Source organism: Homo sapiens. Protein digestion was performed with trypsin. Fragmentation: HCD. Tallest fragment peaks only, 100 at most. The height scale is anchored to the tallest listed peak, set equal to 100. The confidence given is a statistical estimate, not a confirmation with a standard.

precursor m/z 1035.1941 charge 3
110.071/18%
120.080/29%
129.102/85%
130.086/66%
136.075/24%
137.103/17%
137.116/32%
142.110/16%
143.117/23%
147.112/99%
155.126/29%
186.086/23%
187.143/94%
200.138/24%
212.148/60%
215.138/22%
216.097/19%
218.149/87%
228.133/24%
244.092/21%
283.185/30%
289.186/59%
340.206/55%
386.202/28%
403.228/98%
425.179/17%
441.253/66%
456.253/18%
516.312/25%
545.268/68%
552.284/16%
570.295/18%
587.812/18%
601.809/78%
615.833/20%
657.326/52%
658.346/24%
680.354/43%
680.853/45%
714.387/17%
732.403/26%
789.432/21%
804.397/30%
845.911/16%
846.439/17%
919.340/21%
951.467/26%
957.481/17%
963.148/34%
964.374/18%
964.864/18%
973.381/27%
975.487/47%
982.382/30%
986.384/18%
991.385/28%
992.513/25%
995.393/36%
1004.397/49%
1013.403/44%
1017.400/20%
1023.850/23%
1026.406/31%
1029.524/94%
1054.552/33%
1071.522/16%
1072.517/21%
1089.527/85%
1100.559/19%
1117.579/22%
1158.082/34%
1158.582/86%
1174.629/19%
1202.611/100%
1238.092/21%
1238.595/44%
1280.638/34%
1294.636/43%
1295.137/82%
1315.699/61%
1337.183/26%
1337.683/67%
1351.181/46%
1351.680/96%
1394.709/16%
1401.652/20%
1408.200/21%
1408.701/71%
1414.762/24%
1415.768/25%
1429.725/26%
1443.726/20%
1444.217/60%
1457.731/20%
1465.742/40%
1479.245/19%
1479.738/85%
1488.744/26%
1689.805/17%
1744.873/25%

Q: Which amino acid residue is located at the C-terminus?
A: K (lysine).

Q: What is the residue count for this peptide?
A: 27 residues long.

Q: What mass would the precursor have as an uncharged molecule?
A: 3102.560 Da, the result of (m/z minus 1.00728) times 3.

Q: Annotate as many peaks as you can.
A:
y1: 147.11
y2: 218.15
y3: 289.19
y4: 403.23
y5: 516.31
y7: 789.43
y10: 1117.58
y11^2: 615.83
y12^2: 680.35
y15: 1689.81
b4: 456.25
b6: 732.40
b7: 846.44
b8: 975.49
b9: 1089.53
b9^2: 545.27
b10: 1202.61
b10^2: 601.81
b11: 1315.70
b11^2: 658.35
b12: 1414.76
b15: 1744.87
b19^2: 1100.56
b20^2: 1158.08
b21^2: 1238.09
b22^2: 1294.64
b23^2: 1351.18
b24^2: 1408.20
b25^2: 1443.73
b26^2: 1479.25
y1-H2O: 129.10
y1-NH3: 130.09
y2-H2O: 200.14
y4-NH3: 386.20
b6-H2O: 714.39
b8-H2O: 957.48
b9-H2O: 1071.52
precursor-NH3^3: 1029.52
internal NA: 186.09
internal NT: 216.10
internal IN: 228.13
internal NE: 244.09
immonium Y: 136.08
y12^2+i: 680.85
b9-H2O+i: 1072.52
b20^2+i: 1158.58
b21^2+i: 1238.60
b22^2+i: 1295.14
b23^2+i: 1351.68
b12+i: 1415.77
b25^2+i: 1444.22

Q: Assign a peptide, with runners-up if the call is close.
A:
1. EAVRYINENLIVNTDELGRDC(cam)LINAAK	secure

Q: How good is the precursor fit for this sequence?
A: Against the calculated m/z of 1035.1995, the error is -5.3 ppm.

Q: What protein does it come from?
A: T-complex protein 1 subunit alpha (TCP1, P17987), residues 127 to 153.

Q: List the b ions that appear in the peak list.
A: b4, b6, b7, b8, b9, b10, b11, b12, b15, b19, b20, b21, b22, b23, b24, b25 and b26.

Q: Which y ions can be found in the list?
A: y1, y2, y3, y4, y5, y7, y10, y11, y12 and y15.